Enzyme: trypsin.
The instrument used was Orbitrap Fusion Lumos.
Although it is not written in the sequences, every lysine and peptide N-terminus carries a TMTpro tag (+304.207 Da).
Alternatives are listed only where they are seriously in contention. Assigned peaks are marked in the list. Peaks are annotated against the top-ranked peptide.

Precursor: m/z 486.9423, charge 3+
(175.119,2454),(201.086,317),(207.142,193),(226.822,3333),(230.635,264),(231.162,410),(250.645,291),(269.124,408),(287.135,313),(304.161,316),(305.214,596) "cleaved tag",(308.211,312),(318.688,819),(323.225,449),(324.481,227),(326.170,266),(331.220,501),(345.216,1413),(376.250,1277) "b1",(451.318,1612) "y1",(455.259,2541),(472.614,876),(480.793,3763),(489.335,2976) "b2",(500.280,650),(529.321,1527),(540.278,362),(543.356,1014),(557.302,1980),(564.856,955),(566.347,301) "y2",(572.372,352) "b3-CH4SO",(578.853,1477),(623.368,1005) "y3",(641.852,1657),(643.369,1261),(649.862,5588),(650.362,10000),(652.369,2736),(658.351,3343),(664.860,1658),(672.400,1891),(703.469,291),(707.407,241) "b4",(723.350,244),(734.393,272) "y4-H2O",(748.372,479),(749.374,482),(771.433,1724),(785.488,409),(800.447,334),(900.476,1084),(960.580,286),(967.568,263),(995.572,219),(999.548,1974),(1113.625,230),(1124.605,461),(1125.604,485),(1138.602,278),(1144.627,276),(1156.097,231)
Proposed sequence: ALM(ox)AEGDK
Confidence: 90%
Precursor error: +0.4 ppm
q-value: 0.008
Residues the ladder does not order: M3-A4
Probably co-isolated: RVEITGPVER [z=3] - 175.119: y1; 304.161: y2; 500.280: y4; 557.302: y5; 658.351: y6; 771.433: y7; 900.476: y8; 960.580: b6; 999.548: y9